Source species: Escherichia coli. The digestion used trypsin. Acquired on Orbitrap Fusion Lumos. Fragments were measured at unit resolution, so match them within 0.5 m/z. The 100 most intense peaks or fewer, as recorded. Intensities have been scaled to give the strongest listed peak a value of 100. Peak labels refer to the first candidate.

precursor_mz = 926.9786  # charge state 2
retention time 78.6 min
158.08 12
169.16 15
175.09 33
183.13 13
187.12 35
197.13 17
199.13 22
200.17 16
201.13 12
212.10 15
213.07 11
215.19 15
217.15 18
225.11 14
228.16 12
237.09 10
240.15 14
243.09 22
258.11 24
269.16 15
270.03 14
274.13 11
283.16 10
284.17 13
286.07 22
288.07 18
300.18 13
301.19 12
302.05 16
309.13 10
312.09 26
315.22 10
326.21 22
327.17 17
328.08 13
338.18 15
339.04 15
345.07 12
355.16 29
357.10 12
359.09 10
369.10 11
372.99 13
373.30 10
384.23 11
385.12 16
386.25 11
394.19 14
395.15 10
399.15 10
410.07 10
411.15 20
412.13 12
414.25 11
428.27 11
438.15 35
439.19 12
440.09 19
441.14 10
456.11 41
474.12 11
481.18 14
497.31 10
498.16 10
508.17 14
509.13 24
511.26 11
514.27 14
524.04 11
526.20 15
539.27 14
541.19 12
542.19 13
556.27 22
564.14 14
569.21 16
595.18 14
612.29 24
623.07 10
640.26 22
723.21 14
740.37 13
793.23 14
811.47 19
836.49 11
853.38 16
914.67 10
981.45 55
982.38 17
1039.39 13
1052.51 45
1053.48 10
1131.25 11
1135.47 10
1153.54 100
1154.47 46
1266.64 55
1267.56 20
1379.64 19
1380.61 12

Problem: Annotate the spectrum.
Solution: 158.08 is y(1)-NH3, 175.09 is y(1), 187.12 is b(2), 240.15 is b(3)-H2O, 258.11 is b(3), 274.13 is y(2), 345.07 is a(4), 355.16 is b(4)-H2O, 372.99 is b(4), 394.19 is y(3)-NH3, 411.15 is y(3), 456.11 is b(5)-H2O, 474.12 is b(5), 508.17 is y(4)-NH3, 569.21 is b(6)-H2O, 612.29 is y(5), 740.37 is y(6), 853.38 is y(7), 981.45 is y(9), 982.38 is y(9) iso1, 1052.51 is y(10), 1053.48 is y(10) iso1, 1153.54 is y(11), 1154.47 is y(11) iso1, 1266.64 is y(12), 1267.56 is y(12) iso1, 1379.64 is y(13), 1380.61 is y(13) iso1

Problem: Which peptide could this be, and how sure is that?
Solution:
- EGADTLITAGAIQSNHVR	0.99

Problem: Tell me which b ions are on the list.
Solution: b2, b3, b4 and b5.